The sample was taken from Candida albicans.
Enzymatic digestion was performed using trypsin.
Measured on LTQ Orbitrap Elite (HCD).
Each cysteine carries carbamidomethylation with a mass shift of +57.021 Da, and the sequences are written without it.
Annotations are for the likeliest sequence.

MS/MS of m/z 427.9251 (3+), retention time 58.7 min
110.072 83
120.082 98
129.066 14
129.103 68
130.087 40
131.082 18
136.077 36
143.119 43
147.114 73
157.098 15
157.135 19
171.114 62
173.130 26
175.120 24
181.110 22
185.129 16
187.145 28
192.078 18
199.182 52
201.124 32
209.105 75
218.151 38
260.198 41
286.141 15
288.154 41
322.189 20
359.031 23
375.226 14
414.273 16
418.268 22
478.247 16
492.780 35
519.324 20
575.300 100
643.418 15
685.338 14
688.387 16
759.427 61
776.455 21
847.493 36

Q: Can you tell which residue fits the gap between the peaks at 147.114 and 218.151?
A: Subtraction gives 71.037, which matches the residue mass of alanine (A) (71.037).

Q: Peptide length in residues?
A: Length: 13 residues.

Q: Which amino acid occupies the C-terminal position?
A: The residue is lysine (K).

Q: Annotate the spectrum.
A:
147.114,y1 +K
218.151,y2 +A
418.268,y4 +SL
776.455,y8
847.493,y9 +A
492.780,y10²⁺ +H
129.103,y1-H2O
130.087,y1-NH3
201.124,y2-NH3
759.427,y8-NH3
199.182,a2
322.189,internal IAH
110.072,imm(H)

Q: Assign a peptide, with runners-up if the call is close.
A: LIAHAGSLTSLAK
Match probability: 99%
Alternatives: none found

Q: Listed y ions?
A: y1, y2, y4, y8, y9 and y10.

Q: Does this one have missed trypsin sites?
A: There are none.